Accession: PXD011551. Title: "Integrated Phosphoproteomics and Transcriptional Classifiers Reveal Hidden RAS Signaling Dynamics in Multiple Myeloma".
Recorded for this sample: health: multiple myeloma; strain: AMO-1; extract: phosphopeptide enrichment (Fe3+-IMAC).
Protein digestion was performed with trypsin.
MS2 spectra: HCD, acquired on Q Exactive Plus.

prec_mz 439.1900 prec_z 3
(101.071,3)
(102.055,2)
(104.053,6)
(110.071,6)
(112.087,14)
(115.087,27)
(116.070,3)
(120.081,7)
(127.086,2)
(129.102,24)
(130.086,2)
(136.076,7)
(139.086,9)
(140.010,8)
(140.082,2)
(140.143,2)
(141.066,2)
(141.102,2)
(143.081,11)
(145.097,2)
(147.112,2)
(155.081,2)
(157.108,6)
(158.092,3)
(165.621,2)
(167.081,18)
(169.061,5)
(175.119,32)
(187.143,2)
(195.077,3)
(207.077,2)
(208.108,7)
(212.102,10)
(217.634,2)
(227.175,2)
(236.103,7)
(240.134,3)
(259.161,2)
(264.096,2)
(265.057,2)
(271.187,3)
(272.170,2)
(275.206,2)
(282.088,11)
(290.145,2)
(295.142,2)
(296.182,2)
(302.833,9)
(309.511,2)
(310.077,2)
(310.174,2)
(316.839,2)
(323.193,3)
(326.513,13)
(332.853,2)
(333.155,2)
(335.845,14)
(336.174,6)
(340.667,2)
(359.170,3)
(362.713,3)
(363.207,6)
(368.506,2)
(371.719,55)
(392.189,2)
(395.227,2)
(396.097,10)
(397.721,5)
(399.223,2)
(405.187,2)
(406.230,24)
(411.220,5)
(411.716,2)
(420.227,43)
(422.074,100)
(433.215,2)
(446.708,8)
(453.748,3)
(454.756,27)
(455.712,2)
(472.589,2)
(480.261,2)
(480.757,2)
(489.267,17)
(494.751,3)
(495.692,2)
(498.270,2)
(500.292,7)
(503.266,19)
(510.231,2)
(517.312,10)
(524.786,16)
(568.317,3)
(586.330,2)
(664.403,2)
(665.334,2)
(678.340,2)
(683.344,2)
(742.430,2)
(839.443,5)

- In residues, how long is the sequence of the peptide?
  Residue count: 11.

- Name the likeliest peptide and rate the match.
  AAS(+79.97)PS(+79.97)PQSVRR - 0.99

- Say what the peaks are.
  101.071 (imm. Q), 112.087 (imm. R-NH3), 115.087 (a2), 143.081 (b2), 157.108 (y1-H2O), 158.092 (y1-NH3), 175.119 (y1), 212.102 (b3-H3PO4), 259.161 (y4 2+), 282.088 (a3), 310.077 (b3), 323.193 (y5 2+), 362.713 (y6-H2O 2+), 363.207 (y6-NH3 2+), 371.719 (y6 2+), 406.230 (y7-H3PO4 2+), 446.708 (y7-NH3 2+), 454.756 (y8-H3PO4 2+), 500.292 (y4-NH3), 517.312 (y4), 568.317 (internal PQSVR), 742.430 (y6)

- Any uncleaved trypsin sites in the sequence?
  No cut occurred after R10, so the count is 1.